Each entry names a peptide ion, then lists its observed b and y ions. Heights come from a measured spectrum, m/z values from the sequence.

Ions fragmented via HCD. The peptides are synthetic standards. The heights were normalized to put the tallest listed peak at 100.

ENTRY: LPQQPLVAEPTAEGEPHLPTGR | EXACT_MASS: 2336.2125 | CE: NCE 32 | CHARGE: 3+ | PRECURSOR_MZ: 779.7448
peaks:
175.119  5 [y1]
211.144  40 [b2]
232.140  3 [y2]
333.188  3 [y3]
339.203  19 [b3]
340.696  8 [y6++]
389.222  47 [y7++]
430.241  100 [y4]
467.261  41 [b4]
482.254  4 [y9++]
543.325  31 [y5]
546.775  3 [y10++]
564.314  8 [b5]
582.294  5 [y11++]
632.818  3 [y12++]
677.398  8 [b6]
680.384  11 [y6]
681.344  49 [y13++]
745.865  6 [y14++]
776.466  16 [b7]
777.437  93 [y7]
781.384  13 [y15++]
830.918  8 [y16++]
847.504  9 [b8]
887.460  4 [y17++]
897.955  5 [b17++]
906.479  6 [y8]
935.987  36 [y18++]
954.497  2 [b18++]
963.501  30 [y9]
976.546  22 [b9]
1000.016  3 [y19++]
1092.543  16 [y10]
1163.580  12 [y11]
1174.647  1 [b11]
1245.684  2 [b12]
1264.628  8 [y12]
1361.681  52 [y13]
1490.723  7 [y14]
1560.790  2 [b15]
1561.760  12 [y15]
1660.829  2 [y16]

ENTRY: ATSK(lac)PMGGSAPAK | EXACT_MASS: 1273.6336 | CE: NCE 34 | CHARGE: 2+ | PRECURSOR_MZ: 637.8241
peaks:
147.113  9 [y1]
173.092  12 [b2]
218.150  3 [y2]
315.203  25 [y3]
373.181  1 [b7++]
386.240  5 [y4]
408.208  8 [y9++]
460.240  2 [b4]
473.272  1 [y5]
508.266  5 [y10++]
530.293  3 [y6]
587.315  15 [y7]
688.333  3 [b6]
718.355  7 [y8]
815.408  100 [y9]
1015.524  4 [y10]
1102.556  6 [y11]

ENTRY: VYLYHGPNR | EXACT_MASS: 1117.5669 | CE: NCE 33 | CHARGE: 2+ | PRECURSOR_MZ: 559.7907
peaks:
175.119  14 [y1]
263.139  66 [b2]
290.651  49 [y5++]
372.183  33 [y6++]
376.223  21 [b3]
386.215  9 [y3]
428.725  21 [y7++]
443.236  100 [y4]
510.257  15 [y8++]
580.295  88 [y5]
743.358  84 [y6]
856.442  65 [y7]
1019.506  10 [y8]

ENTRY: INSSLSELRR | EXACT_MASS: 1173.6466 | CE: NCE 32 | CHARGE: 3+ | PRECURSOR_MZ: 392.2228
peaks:
175.119  50 [y1]
222.656  12 [y3++]
228.134  7 [b2]
287.177  1 [y4++]
330.693  8 [y5++]
387.235  17 [y6++]
430.751  18 [y7++]
444.304  5 [y3]
474.267  71 [y8++]
531.289  100 [y9++]
573.347  2 [y4]
660.379  10 [y5]
860.495  2 [y7]

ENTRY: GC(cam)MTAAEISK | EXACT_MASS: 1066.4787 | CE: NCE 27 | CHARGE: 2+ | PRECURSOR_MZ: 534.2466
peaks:
147.113  6 [y1]
218.059  77 [b2]
234.145  10 [y2]
347.229  8 [y3]
349.100  7 [b3]
425.721  6 [y8++]
450.148  5 [b4]
476.271  6 [y4]
505.736  8 [y9++]
547.309  15 [y5]
618.346  28 [y6]
719.393  67 [y7]
850.434  100 [y8]

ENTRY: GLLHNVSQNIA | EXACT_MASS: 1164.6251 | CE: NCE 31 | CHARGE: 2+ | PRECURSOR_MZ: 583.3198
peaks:
171.113  3 [b2]
203.139  9 [y2]
317.182  2 [y3]
317.687  4 [b6++]
361.203  2 [b7++]
421.256  9 [b4]
425.233  8 [b8++]
445.241  17 [y4]
482.254  17 [b9++]
535.299  14 [b5]
538.796  6 [b10++]
634.367  41 [b6]
721.399  21 [b7]
849.458  30 [b8]
963.501  100 [b9]

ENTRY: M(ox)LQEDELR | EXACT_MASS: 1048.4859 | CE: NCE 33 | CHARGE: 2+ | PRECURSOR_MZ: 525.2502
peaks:
175.119  54 [y1]
261.127  11 [b2]
288.203  41 [y2]
389.185  12 [b3]
417.246  23 [y3]
532.273  28 [y4]
661.315  70 [y5]
789.374  100 [y6]
902.458  23 [y7]

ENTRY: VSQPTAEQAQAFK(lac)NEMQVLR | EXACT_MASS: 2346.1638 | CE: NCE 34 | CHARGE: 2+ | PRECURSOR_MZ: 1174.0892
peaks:
175.119  75 [y1]
288.203  25 [y2]
387.271  27 [y3]
646.370  32 [y5]
889.456  52 [y7]
1089.572  48 [y8]
1236.641  87 [y9]
1307.678  100 [y10]
1435.736  78 [y11]
1506.773  69 [y12]
1763.875  23 [y14]